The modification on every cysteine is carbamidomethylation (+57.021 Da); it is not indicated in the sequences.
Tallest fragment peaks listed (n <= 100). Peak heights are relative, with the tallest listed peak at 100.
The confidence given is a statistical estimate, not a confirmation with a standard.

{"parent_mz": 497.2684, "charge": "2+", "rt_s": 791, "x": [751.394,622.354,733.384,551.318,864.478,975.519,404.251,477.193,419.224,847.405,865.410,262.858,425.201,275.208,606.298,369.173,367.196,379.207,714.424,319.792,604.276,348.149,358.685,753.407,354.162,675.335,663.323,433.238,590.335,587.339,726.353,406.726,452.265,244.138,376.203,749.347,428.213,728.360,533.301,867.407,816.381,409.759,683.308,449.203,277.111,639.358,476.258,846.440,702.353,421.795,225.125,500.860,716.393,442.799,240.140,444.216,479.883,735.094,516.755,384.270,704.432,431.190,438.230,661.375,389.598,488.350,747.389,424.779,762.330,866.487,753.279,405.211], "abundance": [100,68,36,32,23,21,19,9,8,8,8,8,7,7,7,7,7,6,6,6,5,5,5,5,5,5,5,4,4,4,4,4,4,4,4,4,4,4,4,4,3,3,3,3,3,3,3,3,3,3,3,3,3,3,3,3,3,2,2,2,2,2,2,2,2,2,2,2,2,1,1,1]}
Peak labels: 751.394 y6, 622.354 y5, 733.384 y6-18, 551.318 y4, 864.478 y7, 404.251 y3, 847.405 b7, 425.201 b4-18, 275.208 y2, 367.196 y6-18^2+, 354.162 b3-18, 376.203 y6^2+, 533.301 y4-18, 225.125 b2-18, 405.211 int(FEK)
Match: EIEAFEKK (confidence 99%)
PTMs: none; Chemical formula: C45H72N10O15; Mass error: +4.4 ppm; Explained intensity: 58%; Order not fixed by the main ion series: none

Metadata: The protease here was trypsin. What were the spectra measured on? timsTOF Pro.